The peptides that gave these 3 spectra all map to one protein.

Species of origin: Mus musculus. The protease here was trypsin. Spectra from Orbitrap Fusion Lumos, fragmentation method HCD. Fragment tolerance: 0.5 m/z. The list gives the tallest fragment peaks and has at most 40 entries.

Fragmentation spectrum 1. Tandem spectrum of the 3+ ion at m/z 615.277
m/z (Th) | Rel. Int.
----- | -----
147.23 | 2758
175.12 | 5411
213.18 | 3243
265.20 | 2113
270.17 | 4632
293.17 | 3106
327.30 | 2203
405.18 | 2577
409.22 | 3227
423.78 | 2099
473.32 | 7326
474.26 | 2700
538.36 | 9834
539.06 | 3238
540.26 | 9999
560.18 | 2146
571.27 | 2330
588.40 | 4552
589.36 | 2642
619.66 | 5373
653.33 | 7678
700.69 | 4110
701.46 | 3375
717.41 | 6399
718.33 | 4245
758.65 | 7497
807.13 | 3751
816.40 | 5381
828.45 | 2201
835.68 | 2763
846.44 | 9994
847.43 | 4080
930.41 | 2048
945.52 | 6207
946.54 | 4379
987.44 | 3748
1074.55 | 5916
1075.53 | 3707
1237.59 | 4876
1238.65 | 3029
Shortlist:
  ACGPDYYEVEEDGIRK [very strong]
Fragment assignments: 846.44 = y7 | 758.65 = y12 2+ | 473.32 = y4 | 717.41 = y6 | 945.52 = y8 | 1074.55 = y9 | 175.12 = b2 | 619.66 = y10 2+ or b11-H2O 2+ | 1237.59 = y10 | 588.40 = y5 | 946.54 = y8 isotope | 700.69 = y11 2+ | 847.43 = y7 isotope | 807.13 = y13 2+ | 1075.53 = y9 isotope | 1238.65 = y10 isotope | 835.68 = y14 2+ | 147.23 = y1 | 474.26 = y4 isotope | 571.27 = y5-NH3 | 828.45 = y7-H2O | 423.78 = y7 2+

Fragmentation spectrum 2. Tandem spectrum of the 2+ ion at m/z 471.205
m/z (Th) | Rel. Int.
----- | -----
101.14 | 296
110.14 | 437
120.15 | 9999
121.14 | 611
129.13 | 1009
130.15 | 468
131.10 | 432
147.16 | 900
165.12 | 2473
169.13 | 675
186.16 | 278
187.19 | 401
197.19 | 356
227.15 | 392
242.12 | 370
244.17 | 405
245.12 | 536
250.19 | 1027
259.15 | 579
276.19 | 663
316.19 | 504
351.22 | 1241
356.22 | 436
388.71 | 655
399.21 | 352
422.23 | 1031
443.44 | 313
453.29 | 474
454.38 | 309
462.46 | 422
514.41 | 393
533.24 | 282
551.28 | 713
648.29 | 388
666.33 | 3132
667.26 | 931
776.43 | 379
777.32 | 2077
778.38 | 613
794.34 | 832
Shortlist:
  FQDEATCK [very strong]
Fragment assignments: 666.33 = y6 | 777.32 = b7-H2O or y7-NH3 | 351.22 = y3 | 422.23 = y4 | 250.19 = y2 | 129.13 = y1-H2O | 667.26 = y6 isotope | 147.16 = y1 | 794.34 = y7 | 551.28 = y5 | 276.19 = b2 | 259.15 = b2-NH3 | 648.29 = y6-H2O | 776.43 = y7-H2O | 533.24 = y5-H2O

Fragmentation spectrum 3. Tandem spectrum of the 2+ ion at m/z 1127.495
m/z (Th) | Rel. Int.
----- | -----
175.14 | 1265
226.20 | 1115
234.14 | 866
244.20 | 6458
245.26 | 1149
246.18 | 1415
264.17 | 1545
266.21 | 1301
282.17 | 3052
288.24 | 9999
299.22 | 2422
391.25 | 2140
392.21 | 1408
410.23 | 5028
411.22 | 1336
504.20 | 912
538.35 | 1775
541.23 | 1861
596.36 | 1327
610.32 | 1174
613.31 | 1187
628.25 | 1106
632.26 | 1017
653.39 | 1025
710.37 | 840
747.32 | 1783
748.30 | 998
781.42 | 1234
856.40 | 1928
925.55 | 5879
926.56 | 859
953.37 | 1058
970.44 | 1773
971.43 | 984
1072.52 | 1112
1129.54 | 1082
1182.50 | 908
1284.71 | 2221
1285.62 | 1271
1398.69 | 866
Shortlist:
  GSHQMSLDNPDYQQDFFPK [very strong]
Fragment assignments: 244.20 = y2 | 410.23 = b4 | 282.17 = b3 | 1284.71 = y10 | 391.25 = y3 | 856.40 = b8 | 541.23 = b5 | 538.35 = y4 | 970.44 = b9 | 264.17 = b3-H2O | 411.22 = b4 isotope | 1285.62 = y10 isotope | 781.42 = y6 | 610.32 = b6-H2O | 226.20 = y2-H2O | 1072.52 = y8 | 628.25 = b6 | 953.37 = b9-NH3 | 653.39 = y5 | 971.43 = b9 isotope | 1182.50 = b11 | 1398.69 = y11

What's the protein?
Epidermal growth factor receptor (Egfr, Q01279).

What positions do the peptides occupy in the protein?
FQDEATCK (254-261), ACGPDYYEVEEDGIRK (310-325), GSHQMSLDNPDYQQDFFPK (1161-1179).

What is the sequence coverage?
Together they cover 43 out of 1210 residues (4%).